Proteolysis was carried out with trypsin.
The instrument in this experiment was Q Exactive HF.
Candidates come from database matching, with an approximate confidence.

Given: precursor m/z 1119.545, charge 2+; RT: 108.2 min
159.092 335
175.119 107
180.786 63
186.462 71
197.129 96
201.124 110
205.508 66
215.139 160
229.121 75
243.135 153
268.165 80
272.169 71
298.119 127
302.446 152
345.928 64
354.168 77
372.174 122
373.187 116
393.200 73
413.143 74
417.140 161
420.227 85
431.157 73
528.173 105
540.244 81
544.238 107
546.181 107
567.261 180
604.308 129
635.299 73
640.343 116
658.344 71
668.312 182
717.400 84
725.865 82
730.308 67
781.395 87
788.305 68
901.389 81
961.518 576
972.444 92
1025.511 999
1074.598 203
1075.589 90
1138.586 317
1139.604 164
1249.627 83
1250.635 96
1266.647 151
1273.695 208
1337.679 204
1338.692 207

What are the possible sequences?
EIEWDDLAQLPFLTM[+15.9949]C[+57.0215]IK, 85%; or EIEWDDLAQLPFLTM[+15.9949]C[+57.0215]LK, 15%
Mass alone cannot separate the I and L versions.

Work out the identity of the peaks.
159.092 (imm. W) | 215.139 (a2) | 243.135 (b2) | 354.168 (b3-H2O) | 372.174 (b3) | 413.143 (int EWD-H2O) | 417.140 (int WDD) | 420.227 (y3) | 431.157 (int EWD) | 540.244 (b4-H2O) | 544.238 (int IEWD) | 546.181 (int EWDD) | 567.261 (y4) | 604.308 (y5-CH4SO) | 668.312 (y5) | 781.395 (y6) | 788.305 (b6) | 901.389 (b7) | 961.518 (y8-CH4SO) | 972.444 (b8) | 1025.511 (y8) | 1074.598 (y9-CH4SO) | 1138.586 (y9) | 1249.627 (y10-NH3) | 1250.635 (y10-NH3 13C) | 1266.647 (y10) | 1273.695 (y11-CH4SO) | 1337.679 (y11) | 1338.692 (y11 13C)

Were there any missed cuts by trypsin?
None.

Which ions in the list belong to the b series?
b2, b3, b6, b7 and b8.

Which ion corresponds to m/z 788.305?
For m/z 788.305, the assignment is b6: the first 6 residues (EIEWDD), charge 1+.